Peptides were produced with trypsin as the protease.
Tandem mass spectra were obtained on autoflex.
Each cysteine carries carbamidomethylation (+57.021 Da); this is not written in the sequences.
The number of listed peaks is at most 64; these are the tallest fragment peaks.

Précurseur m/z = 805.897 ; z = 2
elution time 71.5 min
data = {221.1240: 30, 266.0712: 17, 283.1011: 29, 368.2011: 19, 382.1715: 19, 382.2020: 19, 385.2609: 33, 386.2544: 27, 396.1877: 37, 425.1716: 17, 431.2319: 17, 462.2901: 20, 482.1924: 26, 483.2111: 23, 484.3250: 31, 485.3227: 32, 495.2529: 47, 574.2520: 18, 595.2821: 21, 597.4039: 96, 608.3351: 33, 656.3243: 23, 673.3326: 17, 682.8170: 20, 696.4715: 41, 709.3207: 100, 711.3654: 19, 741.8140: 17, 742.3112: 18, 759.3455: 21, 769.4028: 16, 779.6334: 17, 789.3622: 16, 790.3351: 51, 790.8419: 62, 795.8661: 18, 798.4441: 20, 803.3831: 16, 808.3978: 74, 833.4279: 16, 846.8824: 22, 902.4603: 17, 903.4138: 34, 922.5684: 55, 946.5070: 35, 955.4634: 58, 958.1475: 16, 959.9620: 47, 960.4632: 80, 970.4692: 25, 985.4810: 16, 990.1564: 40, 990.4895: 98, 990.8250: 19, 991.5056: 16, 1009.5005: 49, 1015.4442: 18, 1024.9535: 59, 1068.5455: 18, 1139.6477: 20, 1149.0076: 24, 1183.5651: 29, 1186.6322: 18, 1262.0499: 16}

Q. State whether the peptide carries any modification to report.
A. No reportable modification.

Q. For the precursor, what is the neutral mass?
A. 1609.779 Da. Working: subtract the proton mass 1.00728 from the m/z, then multiply by 2.

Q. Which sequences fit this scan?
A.
* EAGGIDLFVGGIGPDGH (99%)

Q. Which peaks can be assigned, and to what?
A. y4+ 425.1716, y5+ 482.1924, y6+ 595.2821, y8+ 709.3207, y9+ 808.3978, y10+ 955.4634, y11+ 1068.5455, y12+ 1183.5651, b7+ 656.3243, b8+ 803.3831, b9+ 902.4603, b13+ 1186.6322

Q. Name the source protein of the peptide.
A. Glucosamine-6-phosphate deaminase 2 (GNPDA2, Q8TDQ7), residues 127 to 143.